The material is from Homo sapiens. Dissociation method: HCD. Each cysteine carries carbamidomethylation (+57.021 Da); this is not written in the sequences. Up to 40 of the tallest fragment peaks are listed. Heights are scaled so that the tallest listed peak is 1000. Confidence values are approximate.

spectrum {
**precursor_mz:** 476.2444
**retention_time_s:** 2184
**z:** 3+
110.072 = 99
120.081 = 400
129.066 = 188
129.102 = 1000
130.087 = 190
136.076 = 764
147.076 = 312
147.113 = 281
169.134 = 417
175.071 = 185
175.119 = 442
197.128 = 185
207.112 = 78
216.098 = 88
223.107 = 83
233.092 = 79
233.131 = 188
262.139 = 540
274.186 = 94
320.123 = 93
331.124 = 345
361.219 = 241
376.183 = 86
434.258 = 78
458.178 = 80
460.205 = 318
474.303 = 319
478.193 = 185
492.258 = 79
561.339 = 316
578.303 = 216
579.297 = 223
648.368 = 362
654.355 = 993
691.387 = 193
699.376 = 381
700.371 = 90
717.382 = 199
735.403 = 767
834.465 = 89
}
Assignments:
mz,ion
175.119,y1 +R
274.186,y2 +V
361.219,y3 +S
474.303,y4 +L
561.339,y5 +S
648.368,y6 +S
735.403,y7 +S
834.465,y8 +V
175.071,b2 +SS
717.382,y7-18
320.123,b3-18
478.193,b5-18
147.076,a2
136.076,imm Y
Top hit: SSYSAPVSSSLSVR
Confidence: confident
Close rivals: none
Modifications: none | Chemical formula: C60H99N17O23 | Theoretical neutral mass: 1425.7100 Da | Source protein: Neurofilament light polypeptide (NEFL, P07196) | Species: Homo sapiens | Precursor neutral mass: 1425.711 Da